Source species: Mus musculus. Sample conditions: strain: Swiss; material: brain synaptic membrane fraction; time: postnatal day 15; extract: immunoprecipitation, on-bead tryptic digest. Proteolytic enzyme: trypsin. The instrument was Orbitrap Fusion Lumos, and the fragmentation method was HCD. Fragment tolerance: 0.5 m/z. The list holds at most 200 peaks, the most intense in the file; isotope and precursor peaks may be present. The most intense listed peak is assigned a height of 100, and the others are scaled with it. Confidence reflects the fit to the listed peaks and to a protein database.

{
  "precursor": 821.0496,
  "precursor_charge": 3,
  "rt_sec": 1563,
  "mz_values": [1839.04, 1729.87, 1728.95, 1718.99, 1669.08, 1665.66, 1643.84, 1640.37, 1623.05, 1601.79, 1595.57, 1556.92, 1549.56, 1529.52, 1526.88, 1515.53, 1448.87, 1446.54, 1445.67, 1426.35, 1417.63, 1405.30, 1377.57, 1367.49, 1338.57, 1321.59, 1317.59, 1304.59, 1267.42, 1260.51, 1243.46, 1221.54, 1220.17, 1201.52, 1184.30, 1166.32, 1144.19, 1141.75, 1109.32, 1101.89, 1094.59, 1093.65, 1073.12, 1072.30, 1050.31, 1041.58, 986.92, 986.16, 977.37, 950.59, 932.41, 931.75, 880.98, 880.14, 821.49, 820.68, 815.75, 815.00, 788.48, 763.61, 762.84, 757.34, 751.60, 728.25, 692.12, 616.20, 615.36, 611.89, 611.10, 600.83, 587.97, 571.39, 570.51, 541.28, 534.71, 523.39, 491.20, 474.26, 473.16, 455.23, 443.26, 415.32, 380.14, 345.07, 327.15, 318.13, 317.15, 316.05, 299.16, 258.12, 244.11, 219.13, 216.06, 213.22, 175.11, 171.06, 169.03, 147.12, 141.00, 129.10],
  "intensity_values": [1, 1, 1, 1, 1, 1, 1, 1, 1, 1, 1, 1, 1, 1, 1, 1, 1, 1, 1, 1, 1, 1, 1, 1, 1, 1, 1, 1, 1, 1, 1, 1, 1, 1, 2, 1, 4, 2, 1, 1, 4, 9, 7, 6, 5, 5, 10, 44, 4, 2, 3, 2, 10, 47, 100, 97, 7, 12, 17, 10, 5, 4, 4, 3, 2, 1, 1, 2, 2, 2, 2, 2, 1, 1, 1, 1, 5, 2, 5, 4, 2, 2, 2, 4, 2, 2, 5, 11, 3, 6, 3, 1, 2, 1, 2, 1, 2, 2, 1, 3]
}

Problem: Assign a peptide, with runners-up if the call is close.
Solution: SSTSQPDPRTETSEDDLGDKAPK
Estimated probability: 99%
Also possible: none in contention

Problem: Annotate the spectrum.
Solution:
m/z 244.11: y2 +PK
m/z 443.26: y4 +KA
m/z 615.36: y6 +GD
m/z 728.25: y7 +L
m/z 587.97: y11²⁺
m/z 880.14: y16²⁺
m/z 986.16: y18²⁺ +PD
m/z 1050.31: y19²⁺ +Q
m/z 1093.65: y20²⁺ +S
m/z 1144.19: y21²⁺ +T
m/z 175.11: b2 +SS
m/z 491.20: b5 +TSQ
m/z 129.10: y1-H2O
m/z 541.28: y5-NH3
m/z 258.12: b3-H2O
m/z 345.07: b4-H2O
m/z 473.16: b5-H2O
m/z 815.00: prec-H2O³⁺

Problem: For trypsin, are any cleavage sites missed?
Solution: Cleavage was missed after R9 and K20, for a total of 2.

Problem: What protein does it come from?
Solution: Receptor expression-enhancing protein 2 (Reep2, Q8VCD6), residues 198 to 220.

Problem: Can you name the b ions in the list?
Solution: b2 and b5.